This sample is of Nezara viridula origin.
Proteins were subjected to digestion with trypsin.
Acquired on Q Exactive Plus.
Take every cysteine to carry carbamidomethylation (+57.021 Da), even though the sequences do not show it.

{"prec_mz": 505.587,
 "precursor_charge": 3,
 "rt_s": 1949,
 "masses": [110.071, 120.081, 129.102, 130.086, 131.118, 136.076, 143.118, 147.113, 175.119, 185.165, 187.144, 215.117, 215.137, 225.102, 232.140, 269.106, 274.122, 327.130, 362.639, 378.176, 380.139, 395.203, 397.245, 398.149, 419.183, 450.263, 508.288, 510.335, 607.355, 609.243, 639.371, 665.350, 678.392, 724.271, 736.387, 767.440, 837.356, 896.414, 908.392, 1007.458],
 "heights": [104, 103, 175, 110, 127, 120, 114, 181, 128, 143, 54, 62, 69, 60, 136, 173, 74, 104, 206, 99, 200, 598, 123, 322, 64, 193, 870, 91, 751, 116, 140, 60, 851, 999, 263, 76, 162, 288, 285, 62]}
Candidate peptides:
1) HMEPNDLAVIYGR (99%)
PTMs: none; From protein: alpha-amylase (NEZAVI_LOCUS2885, A0A9P0EDS8); Species: Nezara viridula; Precursor neutral mass: 1513.739 Da; Order not fixed by the main ion series: H1-M2, P4-N5
Annotation: 175.119 y1 | 232.140 y2 | 395.203 y3 | 508.288 y4 | 607.355 y5 | 678.392 y6 | 269.106 b2 | 398.149 b3 | 609.243 b5 | 724.271 b6 | 362.639 b6(2+) | 837.356 b7 | 419.183 b7(2+) | 908.392 b8 | 1007.458 b9 | 378.176 y3-17 | 380.139 b3-18 | 327.130 internal-PND | 110.071 imm H | 136.076 imm Y